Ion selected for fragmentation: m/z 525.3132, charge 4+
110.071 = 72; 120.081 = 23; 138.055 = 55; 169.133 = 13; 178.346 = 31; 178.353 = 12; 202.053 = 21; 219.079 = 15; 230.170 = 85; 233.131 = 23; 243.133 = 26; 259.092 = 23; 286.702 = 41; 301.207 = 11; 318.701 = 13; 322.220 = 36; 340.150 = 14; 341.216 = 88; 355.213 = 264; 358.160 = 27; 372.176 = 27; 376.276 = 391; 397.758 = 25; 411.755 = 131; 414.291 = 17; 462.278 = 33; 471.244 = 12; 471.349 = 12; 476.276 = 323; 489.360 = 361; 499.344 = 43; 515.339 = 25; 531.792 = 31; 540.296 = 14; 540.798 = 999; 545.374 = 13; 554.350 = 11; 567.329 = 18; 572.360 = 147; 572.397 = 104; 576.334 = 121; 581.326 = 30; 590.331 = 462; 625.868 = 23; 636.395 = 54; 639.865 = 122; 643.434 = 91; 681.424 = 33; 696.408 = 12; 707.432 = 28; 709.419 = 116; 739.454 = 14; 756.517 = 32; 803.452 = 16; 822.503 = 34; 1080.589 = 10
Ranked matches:
* (tmt)-ALTGHLEEVVLAM(ox)LK(tmt) (99%)
PTMs: a TMT 6/10/11-plex tag on the N-terminus, oxidation on M13 and a TMT 6/10/11-plex tag on K15; Chemical formula: C89[13C]8H166N20[15N]2O26S; Error: -1.7 ppm; Matched intensity: 87%; Cleavages seen: 14 of 14; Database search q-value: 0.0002; Protein: Annexin A1 (Anxa1, P10107); Location: 99-113; Organism: Mus musculus; Neutral mass: 2097.224 Da; Order not shown by the fragments: none
Annotated peaks:
110.071  Imm-H
219.079  int(AM(ox))
230.170  intact tag
243.133  int(LE)
259.092  int(EE)
286.702  y3-CH4SO^2
301.207  b1
318.701  y3^2
340.150  int(EEV-H2O)
355.213  b5^2
358.160  int(EEV)
372.176  int(LEE)
376.276  y1
411.755  b6^2
414.291  b2
471.244  int(LEEV)
471.349  y2-H2O
476.276  b7^2
489.360  y2
515.339  b3
531.792  b8-H2O^2
540.798  b8^2
554.350  b4-H2O
572.360  b4
572.397  y3-CH4SO
581.326  b9-H2O^2
590.331  b9^2
636.395  y3
639.865  b10^2
643.434  y4-CH4SO
681.424  a5
696.408  b11^2
707.432  y4
709.419  b5
756.517  y5-CH4SO
822.503  b6
1080.589  b8

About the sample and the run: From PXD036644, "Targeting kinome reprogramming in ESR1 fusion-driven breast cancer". The study covers Homo sapiens and Mus musculus. The sample: material: patient-derived xenograft tumor; clinical group: ER-positive breast cancer; fraction: 05. Proteins were subjected to digestion with trypsin. Mass spectrometer LTQ Orbitrap, fragmentation HCD.